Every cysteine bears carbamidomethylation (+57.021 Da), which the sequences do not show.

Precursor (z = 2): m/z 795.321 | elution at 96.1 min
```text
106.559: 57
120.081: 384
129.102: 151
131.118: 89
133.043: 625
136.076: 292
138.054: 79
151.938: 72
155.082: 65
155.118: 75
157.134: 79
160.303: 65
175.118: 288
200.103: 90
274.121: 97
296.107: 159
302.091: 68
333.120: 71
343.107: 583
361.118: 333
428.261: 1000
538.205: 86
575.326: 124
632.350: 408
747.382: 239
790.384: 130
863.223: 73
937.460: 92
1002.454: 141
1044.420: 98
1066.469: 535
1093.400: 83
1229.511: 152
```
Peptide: EACYGDM(ox)DGFPGVR, 0.99
Mods: oxidation on M7 | Formula: C66H96N18O24S2 | Calculated monoisotopic mass: 1588.6286 Da | Intensity explained: 74%
Marked peaks: 120.081 imm(F); 133.043 imm(C(cam)); 136.076 imm(Y); 155.082 internal PG; 175.118 y1; 333.120 a3; 343.107 b3-H2O; 361.118 b3; 428.261 y4; 575.326 y5; 632.350 y6; 747.382 y7; 1066.469 y10; 1229.511 y11

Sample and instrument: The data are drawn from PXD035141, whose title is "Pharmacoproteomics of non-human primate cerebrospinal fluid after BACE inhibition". This one is from Macaca mulatta. Experimental condition: material: cerebrospinal fluid. The digestion used trypsin. Instrument: Q Exactive; fragmentation: HCD.